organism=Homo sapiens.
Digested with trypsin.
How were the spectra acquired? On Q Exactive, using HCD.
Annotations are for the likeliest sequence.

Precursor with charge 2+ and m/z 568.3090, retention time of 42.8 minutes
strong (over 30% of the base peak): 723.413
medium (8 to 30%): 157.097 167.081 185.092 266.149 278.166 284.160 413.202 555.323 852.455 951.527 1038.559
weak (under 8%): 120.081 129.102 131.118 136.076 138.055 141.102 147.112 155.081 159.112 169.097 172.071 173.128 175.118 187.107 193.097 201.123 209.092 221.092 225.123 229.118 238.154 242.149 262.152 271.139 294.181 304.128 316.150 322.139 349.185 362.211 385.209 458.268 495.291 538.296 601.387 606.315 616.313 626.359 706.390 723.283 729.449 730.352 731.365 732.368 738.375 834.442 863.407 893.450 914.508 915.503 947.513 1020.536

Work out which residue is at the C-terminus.
Arginine [R].

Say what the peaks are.
175.118 [y1], 262.152 [y2], 458.268 [y4], 555.323 [y5], 278.166 [y5^2], 626.359 [y6], 723.413 [y7], 362.211 [y7^2], 852.455 [y8], 951.527 [y9], 1038.559 [y10], 185.092 [b2], 284.160 [b3], 413.202 [b4], 538.296 [y5-17], 706.390 [y7-17], 834.442 [y8-18], 1020.536 [y10-18], 167.081 [b2-18], 266.149 [b3-18], 157.097 [a2], 385.209 [a4], 141.102 [PA-28 internal], 159.112 [SV-28 internal], 169.097 [PA internal], 187.107 [SV internal], 201.123 [VE-28 internal], 229.118 [VE internal], 294.181 [PPV internal], 316.150 [SVE internal]

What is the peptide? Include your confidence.
PSVEPAPPVSR
Confidence in the match: 0.99
Also possible: n/a